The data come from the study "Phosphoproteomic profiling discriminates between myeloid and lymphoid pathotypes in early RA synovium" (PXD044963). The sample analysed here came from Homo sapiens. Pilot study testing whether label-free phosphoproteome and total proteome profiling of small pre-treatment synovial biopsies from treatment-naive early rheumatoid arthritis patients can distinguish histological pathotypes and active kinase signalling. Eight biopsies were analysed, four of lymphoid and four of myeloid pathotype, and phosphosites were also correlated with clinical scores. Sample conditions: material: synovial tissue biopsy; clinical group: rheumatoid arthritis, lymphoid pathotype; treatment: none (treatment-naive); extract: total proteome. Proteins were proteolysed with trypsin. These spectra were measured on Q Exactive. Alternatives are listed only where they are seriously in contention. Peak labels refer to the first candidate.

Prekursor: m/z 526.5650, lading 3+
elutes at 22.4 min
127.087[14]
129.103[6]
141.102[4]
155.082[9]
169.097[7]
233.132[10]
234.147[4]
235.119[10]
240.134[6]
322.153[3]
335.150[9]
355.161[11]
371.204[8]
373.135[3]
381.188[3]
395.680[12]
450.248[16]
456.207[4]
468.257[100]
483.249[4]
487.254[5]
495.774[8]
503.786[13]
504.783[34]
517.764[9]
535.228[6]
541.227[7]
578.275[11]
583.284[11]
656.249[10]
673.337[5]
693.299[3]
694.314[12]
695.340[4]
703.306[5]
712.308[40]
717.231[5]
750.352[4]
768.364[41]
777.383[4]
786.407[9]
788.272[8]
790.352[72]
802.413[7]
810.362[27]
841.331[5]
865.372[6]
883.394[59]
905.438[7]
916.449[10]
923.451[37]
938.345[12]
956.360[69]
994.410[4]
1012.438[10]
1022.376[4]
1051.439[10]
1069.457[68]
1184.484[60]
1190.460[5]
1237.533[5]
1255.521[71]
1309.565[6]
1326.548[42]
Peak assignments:
m/z 234.147: y2 +SK
m/z 371.204: y3 +H
m/z 468.257: y4 +P
m/z 583.284: y5 +D
m/z 768.364: y7 +GQ
m/z 883.394: y8 +D
m/z 1012.438: y9 +E
m/z 1069.457: y10 +G
m/z 535.228: y10^2
m/z 1184.484: y11 +D
m/z 1255.521: y12 +A
m/z 1326.548: y13 +A
m/z 712.308: y14^2 +P
m/z 155.082: b2 +GP
m/z 129.103: y1-H2O
m/z 450.248: y4-H2O
m/z 694.314: y6-NH3
m/z 750.352: y7-H2O
m/z 1051.439: y10-H2O
m/z 703.306: y14-H2O^2
m/z 1190.460: b13-NH3
m/z 127.087: a2
m/z 141.102: int(PA-CO)
m/z 169.097: int(PA)
m/z 235.119: int(PH)
m/z 240.134: int(PAA)
m/z 322.153: int(PHS)
m/z 355.161: int(PAAD)
m/z 373.135: int(ADGE)
m/z 541.227: int(PAADGE)
Candidates, best first:
- GPPAADGEDGQDPHSK, secure
Modifications: none; Elemental formula: C64H96N20O27; Error: -1.4 ppm; Explained intensity: 60%; Protein: Thioredoxin domain-containing protein 5 (TXNDC5, Q8NBS9); Location: 48-63; Measured neutral mass: 1576.673 Da; Termini: one end was not made by the enzyme; Order not fixed by the main ion series: G1-P2, G10-Q11, S15-K16